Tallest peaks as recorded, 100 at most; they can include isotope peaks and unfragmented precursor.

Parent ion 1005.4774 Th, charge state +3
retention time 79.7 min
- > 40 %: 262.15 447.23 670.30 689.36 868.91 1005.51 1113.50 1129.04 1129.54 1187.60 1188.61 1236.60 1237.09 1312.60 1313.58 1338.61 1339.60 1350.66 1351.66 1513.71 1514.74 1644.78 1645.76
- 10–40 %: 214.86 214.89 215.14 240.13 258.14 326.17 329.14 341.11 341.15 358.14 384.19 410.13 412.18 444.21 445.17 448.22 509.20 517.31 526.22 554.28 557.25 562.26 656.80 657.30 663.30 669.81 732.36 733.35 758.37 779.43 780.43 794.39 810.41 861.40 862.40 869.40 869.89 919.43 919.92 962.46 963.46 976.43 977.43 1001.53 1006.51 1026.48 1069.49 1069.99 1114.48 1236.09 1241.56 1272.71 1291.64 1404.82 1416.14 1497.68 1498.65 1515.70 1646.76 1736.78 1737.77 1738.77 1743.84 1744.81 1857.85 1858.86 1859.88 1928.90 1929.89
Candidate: NAGDSVTLNDVANVMYYGEAQIGDNKQK
Certainty: 0.99
Not ruled out: none
PTMs: none
Elemental formula: C127H200N36O47S
Theoretical neutral mass: 3013.4087 Da
Mass error: +0.5 ppm
Bond coverage: 14 of 27
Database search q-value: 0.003
Organism: Plasmodium falciparum
Precursor neutral mass: 3013.410 Da
Cleavage: one end was not made by the enzyme
Order not shown by the fragments: N1-D4, T7-L8, N9-V11, G18-E19, A20-I22, G23-D24, N25-K28
Marked peaks: 258.14: y2-NH3, 329.14: int(NDV), 341.11: b4-NH3, 358.14: b4, 444.21: int(TLND), 445.17: b5, 517.31: y4, 526.22: b6-H2O, 689.36: y6, 758.37: b8, 1001.53: y9, 1069.49: b11-NH3, 1129.04: y20++, 1129.54: y20++ 13C, 1187.60: y11, 1188.61: y11 13C, 1236.09: y22++, 1236.60: y22++ 13C, 1350.66: y12, 1351.66: y12 13C, 1513.71: y13, 1644.78: y14, 1743.84: y15, 1857.85: y16, 1858.86: y16 13C, 1859.88: y16 13C2, 1928.90: y17, 1929.89: y17 13C

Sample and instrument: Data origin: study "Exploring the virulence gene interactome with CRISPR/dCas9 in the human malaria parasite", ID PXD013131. The analysed material came from Plasmodium falciparum 3D7. The sample: strain: 3D7. Protease used: trypsin. Fragmentation: HCD; instrument: Q Exactive HF-X.